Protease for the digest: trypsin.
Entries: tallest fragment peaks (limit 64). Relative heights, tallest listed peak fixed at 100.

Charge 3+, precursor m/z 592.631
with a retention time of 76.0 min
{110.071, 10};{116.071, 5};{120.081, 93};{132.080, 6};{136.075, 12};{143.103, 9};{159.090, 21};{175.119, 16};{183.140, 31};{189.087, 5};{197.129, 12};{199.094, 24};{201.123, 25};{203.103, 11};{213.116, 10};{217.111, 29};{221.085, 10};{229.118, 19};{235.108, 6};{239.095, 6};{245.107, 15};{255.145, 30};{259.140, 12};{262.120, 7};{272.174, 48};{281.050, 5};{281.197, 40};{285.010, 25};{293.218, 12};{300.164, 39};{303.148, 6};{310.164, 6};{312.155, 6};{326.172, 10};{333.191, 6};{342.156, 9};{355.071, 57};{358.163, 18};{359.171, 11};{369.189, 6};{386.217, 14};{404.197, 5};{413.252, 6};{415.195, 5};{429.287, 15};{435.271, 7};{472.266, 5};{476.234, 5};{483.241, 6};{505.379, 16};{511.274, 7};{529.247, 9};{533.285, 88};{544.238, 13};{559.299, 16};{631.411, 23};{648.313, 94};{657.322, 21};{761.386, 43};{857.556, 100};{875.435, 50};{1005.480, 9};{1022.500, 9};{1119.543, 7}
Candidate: LWLDEPFNLDFNPR
Estimated confidence: near certain, 99%
Molecular formula: C84H118N20O23 | Calculated mass: 1774.8679 Da | Matched intensity: 50% | Backbone bonds with an ion: 10 of 13 | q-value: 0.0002
Ion assignments:
ion	m/z
Imm-F	120.081
Imm-W	159.090
y1	175.119
int. LD-28	201.123
int. LD	229.118
y2-17	255.145
int. FN	262.120
y2	272.174
int. LDE	358.163
int. PFN	359.171
y3-17	369.189
y3	386.217
b3	413.252
int. WLD	415.195
y4	533.285
int. WLDE	544.238
y5	648.313
b5	657.322
y6	761.386
y7	875.435
y8-17	1005.480
y8	1022.500
y9	1119.543